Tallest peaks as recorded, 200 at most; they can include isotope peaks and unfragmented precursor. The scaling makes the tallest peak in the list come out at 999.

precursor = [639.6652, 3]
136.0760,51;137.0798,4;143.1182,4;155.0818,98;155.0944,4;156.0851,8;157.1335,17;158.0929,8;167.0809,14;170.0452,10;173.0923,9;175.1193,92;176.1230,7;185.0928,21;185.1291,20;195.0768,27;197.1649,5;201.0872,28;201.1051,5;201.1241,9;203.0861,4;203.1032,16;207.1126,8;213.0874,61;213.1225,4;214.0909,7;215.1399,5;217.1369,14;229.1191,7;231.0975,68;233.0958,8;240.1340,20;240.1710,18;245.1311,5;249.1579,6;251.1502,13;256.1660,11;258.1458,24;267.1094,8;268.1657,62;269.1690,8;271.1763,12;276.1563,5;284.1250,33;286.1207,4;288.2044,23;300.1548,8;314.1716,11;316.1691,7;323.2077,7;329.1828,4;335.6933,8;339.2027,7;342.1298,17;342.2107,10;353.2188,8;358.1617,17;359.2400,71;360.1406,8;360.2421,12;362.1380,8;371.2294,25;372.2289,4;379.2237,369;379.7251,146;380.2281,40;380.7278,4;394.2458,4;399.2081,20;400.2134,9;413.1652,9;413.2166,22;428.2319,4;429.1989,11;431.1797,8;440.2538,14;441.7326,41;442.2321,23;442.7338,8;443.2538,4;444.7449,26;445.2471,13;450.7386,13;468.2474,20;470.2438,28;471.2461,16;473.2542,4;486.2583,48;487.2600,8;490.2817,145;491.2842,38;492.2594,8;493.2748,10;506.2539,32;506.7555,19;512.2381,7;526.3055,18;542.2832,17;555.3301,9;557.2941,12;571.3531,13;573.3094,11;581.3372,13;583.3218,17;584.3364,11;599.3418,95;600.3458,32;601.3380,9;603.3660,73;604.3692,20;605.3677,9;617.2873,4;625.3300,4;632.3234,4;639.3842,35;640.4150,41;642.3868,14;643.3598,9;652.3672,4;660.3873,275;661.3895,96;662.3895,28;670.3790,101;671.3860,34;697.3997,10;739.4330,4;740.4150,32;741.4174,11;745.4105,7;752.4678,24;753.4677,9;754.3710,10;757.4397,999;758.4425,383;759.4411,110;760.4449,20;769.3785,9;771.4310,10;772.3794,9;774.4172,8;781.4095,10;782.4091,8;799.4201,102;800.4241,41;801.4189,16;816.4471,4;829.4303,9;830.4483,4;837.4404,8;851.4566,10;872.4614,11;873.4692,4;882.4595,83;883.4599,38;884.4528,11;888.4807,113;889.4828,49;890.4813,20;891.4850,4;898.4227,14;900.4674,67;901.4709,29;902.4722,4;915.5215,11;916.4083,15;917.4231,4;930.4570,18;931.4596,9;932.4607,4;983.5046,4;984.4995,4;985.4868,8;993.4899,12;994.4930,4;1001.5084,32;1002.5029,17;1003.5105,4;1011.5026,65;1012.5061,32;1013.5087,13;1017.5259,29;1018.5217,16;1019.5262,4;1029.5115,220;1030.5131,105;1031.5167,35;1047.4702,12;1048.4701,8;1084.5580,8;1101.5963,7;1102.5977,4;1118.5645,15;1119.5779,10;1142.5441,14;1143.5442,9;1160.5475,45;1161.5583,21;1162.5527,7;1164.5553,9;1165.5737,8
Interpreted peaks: 175.12 y1, 288.20 y2, 359.24 y3, 490.28 y4, 603.37 y5, 660.39 y6, 757.44 y7, 379.22 y7^2+, 888.48 y8, 444.74 y8^2+, 1017.53 y9, 1118.56 y10, 258.15 b2, 371.23 b3, 486.26 b4, 599.34 b5, 670.38 b6, 335.69 b6^2+, 799.42 b7, 900.47 b8, 450.74 b8^2+, 1029.51 b9, 1160.55 b10, 158.09 y1-17, 271.18 y2-17, 342.21 y3-17, 473.25 y4-17, 643.36 y6-17, 740.42 y7-17, 240.13 b2-18, 353.22 b3-18, 468.25 b4-18, 652.37 b6-18, 781.41 b7-18, 882.46 b8-18, 441.73 b8-18^2+, 1011.50 b9-18, 506.25 b9-18^2+, 1142.54 b10-18, 642.39 a6, 771.43 a7, 155.08 PG internal, 157.13 IA-28 internal, 173.09 AE-28 internal, 185.13 IA internal, 201.09 AE internal, 201.12 LD-28 internal, 203.09 MA internal, 203.10 ET-28 internal, 213.09 ET-18 internal, 217.14 LM-28 internal, 229.12 LD internal, 231.10 ET internal, 245.13 LM internal, 268.17 PGL internal, 286.12 MPG internal, 300.15 DIA internal, 314.17 IAE internal, 316.17 LMA internal, 342.13 ETE-18 internal, 358.16 ELD internal, 360.14 ETE internal, 362.14 TEM internal, 399.21 MPGL internal, 429.20 DIAE internal, 431.18 AETE internal, 470.24 PGLMA internal, 471.25 ELDI internal, 156.09 PG internal 13C, 176.12 y1 13C, 214.09 ET-18 internal 13C, 269.17 PGL internal 13C, 360.24 y3 13C, 372.23 b3 13C, 379.73 y7^2+ 13C, 380.23 y7^2+ 13C2, 380.73 y7^2+ 13C3, 400.21 MPGL internal 13C, 442.23 b8-18^2+ 13C, 442.73 b8-18^2+ 13C2, 445.25 y8^2+ 13C, 487.26 b4 13C, 491.28 y4 13C, 506.76 b9-18^2+ 13C, 600.35 b5 13C, 604.37 y5 13C, 605.37 y5 13C2, 661.39 y6 13C, 662.39 y6 13C2, 671.39 b6 13C, 741.42 y7-17 13C, 758.44 y7 13C, 759.44 y7 13C2, 760.44 y7 13C3, 782.41 b7-18 13C, 800.42 b7 13C, 883.46 b8-18 13C, 889.48 y8 13C, 890.48 y8 13C2, 891.49 y8 13C3, 901.47 b8 13C, 902.47 b8 13C2, 1012.51 b9-18 13C, 1013.51 b9-18 13C2, 1018.52 y9 13C, 1019.53 y9 13C2, 1030.51 b9 13C, 1031.52 b9 13C2, 1143.54 b10-18 13C, 1161.56 b10 13C, 1162.55 b10 13C2
Peptide call: KELDIAETEMPGLMALR
Probability: 99%
Modified residues: none
Calculated mass: 1915.9747 Da
Mass error: -0.5 ppm
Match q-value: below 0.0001
Source protein: Adenosylhomocysteinase (ahcY, A1B5H5)
Neutral mass: 1915.974 Da
Stretches of unproven order: K1-E2

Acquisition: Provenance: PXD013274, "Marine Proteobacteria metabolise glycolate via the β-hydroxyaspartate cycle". The sample under study is from Paracoccus denitrificans PD1222. Conditions of this sample: strain: PD1222; material: cells; time: mid-exponential phase; extract: SDS lysate, tryptic peptides (SP3). The protein sample was treated with trypsin for digestion. Instrument used: Q Exactive.